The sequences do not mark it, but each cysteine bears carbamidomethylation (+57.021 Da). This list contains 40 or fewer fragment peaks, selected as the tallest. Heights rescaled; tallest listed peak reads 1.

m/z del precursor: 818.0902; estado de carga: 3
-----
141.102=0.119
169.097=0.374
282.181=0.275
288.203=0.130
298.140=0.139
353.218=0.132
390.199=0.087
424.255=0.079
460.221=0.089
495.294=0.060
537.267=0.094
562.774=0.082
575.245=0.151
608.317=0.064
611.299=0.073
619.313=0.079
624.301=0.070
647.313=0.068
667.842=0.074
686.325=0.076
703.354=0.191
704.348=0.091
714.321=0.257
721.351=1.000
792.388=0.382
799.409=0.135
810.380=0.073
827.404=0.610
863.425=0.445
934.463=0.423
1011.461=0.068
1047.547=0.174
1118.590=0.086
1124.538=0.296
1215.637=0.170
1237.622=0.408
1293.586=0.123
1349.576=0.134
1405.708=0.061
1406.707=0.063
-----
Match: LNGYEHIPEALPALAAAPSFQDK (99%)
Chemical formula: C112H170N28O34 | Calculated monoisotopic mass: 2451.2434 Da | Matched intensity: 91% | Bonds covered: 13 of 22 | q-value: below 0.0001
Identified fragments: 390.199 is y3 +QDK, 537.267 is y4 +F, 624.301 is y5 +S, 721.351 is y6 +P, 792.388 is y7 +A, 863.425 is y8 +A, 934.463 is y9 +A, 1047.547 is y10 +L, 1118.590 is y11 +A, 1215.637 is y12 +P, 608.317 is y12^2, 714.321 is b6, 827.404 is b7 +I, 1124.538 is b10 +PEA, 562.774 is b10^2, 1237.622 is b11 +L, 619.313 is b11^2, 667.842 is b12^2 +P, 1405.708 is b13 +A, 703.354 is b13^2, 810.380 is b7-17, 686.325 is a6, 799.409 is a7, 141.102 is int(PA-28), 169.097 is int(PA), 282.181 is int(ALP), 298.140 is int(PEA), 353.218 is int(ALPA), 424.255 is int(PALAA), 460.221 is int(PSFQ), 495.294 is int(PALAAA), 575.245 is int(PSFQD), 1406.707 is b13 iso1

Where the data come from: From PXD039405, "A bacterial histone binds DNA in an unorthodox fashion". Recorded for this sample: organism: Bdellovibrio bacteriovorus; material: cells; extract: whole cell extract; method: Q Exactive, HCD, 120 min gradient. Digestion: trypsin. Ions fragmented via HCD.